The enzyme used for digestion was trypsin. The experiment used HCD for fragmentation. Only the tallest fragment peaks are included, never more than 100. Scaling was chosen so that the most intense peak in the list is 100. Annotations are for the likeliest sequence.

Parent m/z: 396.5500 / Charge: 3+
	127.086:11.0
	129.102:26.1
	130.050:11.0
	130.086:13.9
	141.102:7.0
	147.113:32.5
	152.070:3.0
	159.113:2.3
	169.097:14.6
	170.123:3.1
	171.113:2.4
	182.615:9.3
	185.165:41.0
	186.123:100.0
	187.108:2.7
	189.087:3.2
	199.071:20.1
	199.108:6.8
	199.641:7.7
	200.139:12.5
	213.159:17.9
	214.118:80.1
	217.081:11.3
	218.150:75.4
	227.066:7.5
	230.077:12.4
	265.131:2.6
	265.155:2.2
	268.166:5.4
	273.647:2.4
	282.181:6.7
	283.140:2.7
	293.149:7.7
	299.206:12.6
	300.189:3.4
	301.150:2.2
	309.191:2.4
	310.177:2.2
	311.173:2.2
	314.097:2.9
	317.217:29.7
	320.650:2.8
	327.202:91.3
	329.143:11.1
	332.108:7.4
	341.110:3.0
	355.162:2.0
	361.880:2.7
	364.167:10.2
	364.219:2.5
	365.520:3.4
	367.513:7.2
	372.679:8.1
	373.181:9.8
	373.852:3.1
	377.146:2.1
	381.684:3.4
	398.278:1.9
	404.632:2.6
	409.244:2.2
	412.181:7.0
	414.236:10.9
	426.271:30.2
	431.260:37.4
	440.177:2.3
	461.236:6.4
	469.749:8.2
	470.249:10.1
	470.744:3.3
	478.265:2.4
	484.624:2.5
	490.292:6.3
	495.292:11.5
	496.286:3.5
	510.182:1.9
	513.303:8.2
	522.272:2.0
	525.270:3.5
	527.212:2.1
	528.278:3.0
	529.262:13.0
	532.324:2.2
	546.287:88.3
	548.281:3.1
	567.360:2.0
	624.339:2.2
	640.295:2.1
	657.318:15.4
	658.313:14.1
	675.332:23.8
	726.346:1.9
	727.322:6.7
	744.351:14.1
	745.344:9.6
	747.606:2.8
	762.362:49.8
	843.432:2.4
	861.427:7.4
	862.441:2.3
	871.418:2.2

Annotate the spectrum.
a2 at 186.123 | b3 at 327.202 | y5 at 546.287 | b2 at 214.118 | y2 at 218.150 | y7 at 762.362 | internal VL-CO at 185.165 | y4 at 431.260 | y1 at 147.113 | b4 at 426.271 | y3 at 317.217 | y1-H2O at 129.102 | y6 at 675.332 | internal SE-H2O at 199.071 | internal VL at 213.159 | y6-H2O at 657.318 | internal VS-H2O at 169.097 | y7-H2O at 744.351 | y1-NH3 at 130.086 | y5-NH3 at 529.262 | a3 at 299.206 | y2-H2O at 200.139 | internal DN at 230.077 | b5-H2O at 495.292 | internal SE at 217.081 | internal DNV at 329.143 | y4-NH3 at 414.236 | b5 at 513.303 | y7-H2O(2+) at 372.679 | y8 at 861.427 | internal SED at 332.108 | y3-NH3 at 300.189 | y7(2+) at 381.684 | internal SE-CO at 189.087 | y5-H2O at 528.278 | internal SED-H2O at 314.097 | internal VS at 187.108 | y5-NH3(2+) at 265.131 | internal VA at 171.113 | y5(2+) at 273.647 | b3-H2O at 309.191 | y3(2+) at 159.113 | b3-NH3 at 310.177 | b6-H2O at 624.339 | b4-NH3 at 409.244 | b8 at 871.418 | a4 at 398.278

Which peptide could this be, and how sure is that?
NVLVSEDNVAK
How sure: highly likely
Other candidates: n/a

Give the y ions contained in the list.
y1, y2, y3, y4, y5, y6, y7 and y8.

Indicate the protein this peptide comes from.
Tyrosine-protein kinase CSK (CSK, P41240), residues 319 to 329.